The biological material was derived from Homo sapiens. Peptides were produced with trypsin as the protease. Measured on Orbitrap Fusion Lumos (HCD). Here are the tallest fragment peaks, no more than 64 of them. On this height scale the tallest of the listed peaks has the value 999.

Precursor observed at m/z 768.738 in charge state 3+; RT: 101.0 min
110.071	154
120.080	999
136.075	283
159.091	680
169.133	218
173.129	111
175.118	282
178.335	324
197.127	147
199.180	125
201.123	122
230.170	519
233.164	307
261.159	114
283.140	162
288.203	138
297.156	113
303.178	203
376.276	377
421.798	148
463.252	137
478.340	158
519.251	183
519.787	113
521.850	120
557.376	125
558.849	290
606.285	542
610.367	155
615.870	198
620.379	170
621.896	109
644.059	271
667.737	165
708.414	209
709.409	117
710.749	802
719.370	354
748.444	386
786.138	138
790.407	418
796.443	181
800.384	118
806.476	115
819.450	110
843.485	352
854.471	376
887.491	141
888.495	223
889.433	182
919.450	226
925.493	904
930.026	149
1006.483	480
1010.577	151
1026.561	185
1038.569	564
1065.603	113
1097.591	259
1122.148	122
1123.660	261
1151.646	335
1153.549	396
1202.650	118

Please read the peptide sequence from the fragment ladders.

At charge 3+, a precursor m/z of 768.738 gives a neutral mass of 2303.192 Da.

y ladder, read from the C-terminal end, beginning with water plus a proton (19.018):
y1 175.118: +156.100 = R
y2 303.178: +128.060 = Q
y4 519.251: +216.073 = maybe D + T, or E + S; order not shown
y5 606.285: +87.034 = S
y6 719.370: +113.085 = L/I
y7 790.407: +71.037 = A
y8 919.450: +129.043 = E
y9 1006.483: +87.033 = S
y10 1153.549: +147.066 = F
From: last y ion; to: whole peptide (MH+); difference: 1150.65 = a gap, not read here

b series read N-terminus first; origin at a proton (1.007):
b ion 610.367: +609.360 = a gap, not read here
b ion 796.443: +186.076 = W
b ion 925.493: +129.050 = E
b ion 1038.569: +113.076 = L/I
b ion 1151.646: +113.077 = L/I

Combined: (609.360 Da)WELLFSEALS(216.073 Da)QR. These steps give only the mass of each gap. Leu and Ile weigh the same, so both are written L.

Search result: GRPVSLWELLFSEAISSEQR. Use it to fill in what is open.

GRPVSL weighs 609.360, for the gap of 609.360.
SE weighs 216.075, for the gap of 216.073.
Calculated mass 2303.191 Da; observed 2303.192 Da.

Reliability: 99%
What each peak is:
- 120.080: imm F
- 925.493: b8
- 159.091: imm W
- 1038.569: b9
- 606.285: y5
- 1006.483: y9
- 790.407: y7
- 1153.549: y10
- 719.370: y6
- 1151.646: b10
- 233.164: internal-LF-CO
- 175.118: y1
- 1123.660: a10
- 919.450: y8
- 169.133: internal-PV-CO
- 303.178: y2
- 519.251: y4
- 796.443: b7
- 610.367: b6
- 1010.577: a9
- 197.127: internal-PV
- 463.252: b8++
- 201.123: internal-SL
- 261.159: internal-LF
- 519.787: b9++
- 173.129: internal-SL-CO